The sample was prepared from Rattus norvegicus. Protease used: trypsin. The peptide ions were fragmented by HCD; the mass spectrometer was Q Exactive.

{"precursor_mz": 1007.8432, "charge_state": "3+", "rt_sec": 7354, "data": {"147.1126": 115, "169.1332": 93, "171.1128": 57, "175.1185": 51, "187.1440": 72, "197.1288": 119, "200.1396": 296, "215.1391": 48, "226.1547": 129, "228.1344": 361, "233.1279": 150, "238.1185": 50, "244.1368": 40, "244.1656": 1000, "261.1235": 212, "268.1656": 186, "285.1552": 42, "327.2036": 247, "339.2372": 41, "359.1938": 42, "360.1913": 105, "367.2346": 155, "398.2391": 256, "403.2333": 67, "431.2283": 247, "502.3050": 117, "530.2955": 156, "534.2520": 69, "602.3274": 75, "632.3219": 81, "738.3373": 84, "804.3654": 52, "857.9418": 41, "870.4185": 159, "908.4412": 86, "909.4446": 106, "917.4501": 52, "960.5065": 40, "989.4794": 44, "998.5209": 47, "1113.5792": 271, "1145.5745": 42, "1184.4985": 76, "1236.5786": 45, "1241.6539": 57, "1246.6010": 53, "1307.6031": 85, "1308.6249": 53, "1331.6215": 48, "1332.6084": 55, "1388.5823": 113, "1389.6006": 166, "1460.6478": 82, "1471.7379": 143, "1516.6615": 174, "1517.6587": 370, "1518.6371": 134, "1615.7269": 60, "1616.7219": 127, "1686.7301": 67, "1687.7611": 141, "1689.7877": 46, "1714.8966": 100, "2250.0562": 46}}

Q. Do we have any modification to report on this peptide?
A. Yes, report oxidation on M11.

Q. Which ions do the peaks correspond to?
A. 147.11 [y1], 244.17 [y2], 359.19 [y3], 632.32 [y6], 804.37 [y8], 917.45 [y9], 1113.58 [y11], 1241.65 [y12], 1714.90 [y17], 857.94 [y17²⁺], 1246.60 [y24²⁺], 261.12 [b2], 360.19 [b3], 431.23 [b4], 530.30 [b5], 960.51 [b9], 1236.58 [b11], 1307.60 [b12], 226.15 [y2-H2O], 998.52 [y10-H2O], 233.13 [a2], 403.23 [a4], 502.31 [a5], 268.17 [internal-PVA], 367.23 [internal-PVAV], 602.33 [internal-PGTAFK]

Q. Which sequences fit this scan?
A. YPVAVSTLEEM[+15.9949]APGTAFKPVIGDSSVDPK
Confidence: 99%
Probable co-eluting peptide: NIVAVGAGFC[+57.0215]DGLGFGDNTK, charge 2, m/z 1006.48; its peaks: 228.13 [b2], 327.20 [b3], 398.24 [b4], 534.25 [y5], 738.34 [y7], 908.44 [y9], 989.48 [b10]